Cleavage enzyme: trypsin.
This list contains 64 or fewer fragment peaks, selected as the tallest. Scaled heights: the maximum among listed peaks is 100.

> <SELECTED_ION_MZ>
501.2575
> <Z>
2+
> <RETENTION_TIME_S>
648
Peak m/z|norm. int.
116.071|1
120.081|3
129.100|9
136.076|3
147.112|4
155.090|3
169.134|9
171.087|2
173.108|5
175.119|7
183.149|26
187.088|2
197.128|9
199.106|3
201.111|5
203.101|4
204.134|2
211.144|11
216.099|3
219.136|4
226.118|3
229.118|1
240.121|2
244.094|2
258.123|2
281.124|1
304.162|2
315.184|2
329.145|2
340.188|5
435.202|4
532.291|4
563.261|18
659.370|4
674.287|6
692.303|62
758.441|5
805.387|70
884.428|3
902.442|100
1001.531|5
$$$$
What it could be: {"VPLEQMER": "very strong, 99%"}
Calculated mass: 1000.5012 Da; Explained intensity: 79%; Order not fixed by the main ion series: none
Fragment matches: 175.12 (y1+), 304.16 (y2+), 435.20 (y3+), 563.26 (y4+), 692.30 (y5+), 805.39 (y6+), 902.44 (y7+), 197.13 (b2+), 674.29 (y5-H2O+), 884.43 (y7-H2O+), 169.13 (a2+), 183.15 (int(PL-CO)), 211.14 (int(PL)), 340.19 (int(PLE))